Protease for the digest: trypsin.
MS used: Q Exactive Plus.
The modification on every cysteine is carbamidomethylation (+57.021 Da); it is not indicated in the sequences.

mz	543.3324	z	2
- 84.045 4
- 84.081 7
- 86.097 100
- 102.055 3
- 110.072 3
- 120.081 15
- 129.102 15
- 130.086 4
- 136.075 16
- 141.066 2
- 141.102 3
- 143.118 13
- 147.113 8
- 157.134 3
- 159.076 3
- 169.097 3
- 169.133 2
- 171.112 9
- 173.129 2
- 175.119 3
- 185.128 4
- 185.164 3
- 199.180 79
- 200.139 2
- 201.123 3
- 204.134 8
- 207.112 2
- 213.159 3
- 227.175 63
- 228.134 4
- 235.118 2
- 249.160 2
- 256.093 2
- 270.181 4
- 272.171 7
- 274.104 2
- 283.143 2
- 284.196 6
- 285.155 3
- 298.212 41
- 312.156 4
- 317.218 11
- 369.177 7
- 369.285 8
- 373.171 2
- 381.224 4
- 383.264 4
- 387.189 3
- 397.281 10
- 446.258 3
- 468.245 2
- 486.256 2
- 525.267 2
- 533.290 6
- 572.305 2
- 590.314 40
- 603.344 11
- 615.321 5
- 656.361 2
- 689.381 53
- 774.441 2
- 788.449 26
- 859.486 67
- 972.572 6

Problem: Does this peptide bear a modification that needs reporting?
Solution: Nope.

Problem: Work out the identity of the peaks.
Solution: 147.11 -> y1+; 204.13 -> y2+; 317.22 -> y3+; 446.26 -> y4+; 533.29 -> y5+; 590.31 -> y6+; 689.38 -> y7+; 788.45 -> y8+; 859.49 -> y9+; 972.57 -> y10+; 227.18 -> b2+; 298.21 -> b3+; 397.28 -> b4+; 129.10 -> y1-H2O+; 130.09 -> y1-NH3+; 572.31 -> y6-H2O+; 199.18 -> a2+; 369.29 -> a4+; 143.12 -> internal AV-CO; 157.13 -> internal LA-CO; 171.11 -> internal AV; 185.13 -> internal LA; 256.09 -> internal GSE-H2O; 270.18 -> internal AVV; 274.10 -> internal GSE; 284.20 -> internal LAV; 373.17 -> internal VGSE; 383.26 -> internal LAVV; 387.19 -> internal GSEL; 84.05 -> Imm-E-H2O; 84.08 -> Imm-K-NH3; 86.10 -> Imm-L/I; 102.06 -> Imm-E

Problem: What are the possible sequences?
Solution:
1. LLAVVGSELGK	99%

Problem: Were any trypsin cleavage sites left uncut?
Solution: Zero.

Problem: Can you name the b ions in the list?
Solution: b2, b3 and b4.

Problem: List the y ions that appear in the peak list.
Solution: y1, y2, y3, y4, y5, y6, y7, y8, y9 and y10.